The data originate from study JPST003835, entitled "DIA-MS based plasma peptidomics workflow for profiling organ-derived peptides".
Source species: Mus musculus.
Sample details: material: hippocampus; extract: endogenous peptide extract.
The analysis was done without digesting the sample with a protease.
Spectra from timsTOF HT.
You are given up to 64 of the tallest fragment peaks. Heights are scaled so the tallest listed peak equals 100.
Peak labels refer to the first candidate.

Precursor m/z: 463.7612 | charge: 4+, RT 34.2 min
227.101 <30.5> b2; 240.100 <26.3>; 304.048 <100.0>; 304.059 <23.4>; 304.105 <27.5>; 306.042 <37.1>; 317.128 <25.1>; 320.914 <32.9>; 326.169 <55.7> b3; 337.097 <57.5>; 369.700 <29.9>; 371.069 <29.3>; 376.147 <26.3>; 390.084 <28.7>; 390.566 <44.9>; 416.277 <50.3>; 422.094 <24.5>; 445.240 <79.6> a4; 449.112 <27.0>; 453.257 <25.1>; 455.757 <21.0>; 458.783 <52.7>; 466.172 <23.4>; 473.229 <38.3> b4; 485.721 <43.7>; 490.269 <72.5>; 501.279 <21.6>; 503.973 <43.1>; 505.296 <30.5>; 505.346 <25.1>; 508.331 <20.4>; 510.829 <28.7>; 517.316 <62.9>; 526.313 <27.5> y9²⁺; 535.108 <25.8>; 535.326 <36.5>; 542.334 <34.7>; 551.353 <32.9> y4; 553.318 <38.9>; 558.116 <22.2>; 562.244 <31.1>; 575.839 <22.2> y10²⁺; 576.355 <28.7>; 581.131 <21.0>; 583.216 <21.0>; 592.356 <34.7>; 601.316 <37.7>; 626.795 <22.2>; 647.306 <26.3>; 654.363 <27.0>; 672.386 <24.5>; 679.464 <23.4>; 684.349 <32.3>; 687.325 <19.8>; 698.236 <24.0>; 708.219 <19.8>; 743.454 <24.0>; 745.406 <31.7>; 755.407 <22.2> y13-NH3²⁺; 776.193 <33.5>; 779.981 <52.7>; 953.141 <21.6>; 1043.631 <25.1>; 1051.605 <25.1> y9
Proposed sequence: PEVFQTVSDGLKKLYK
Chance of being right: 90%
Also possible: none in contention
Molecular formula: C86H138N20O25; Calculated monoisotopic mass: 1851.0142 Da; Precursor error: +0.8 ppm; Bonds covered: 6 of 15; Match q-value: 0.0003; Protein: EH domain-containing protein 3 (Ehd3, Q9QXY6); Protein positions: 15-30; Measured neutral mass: 1851.016 Da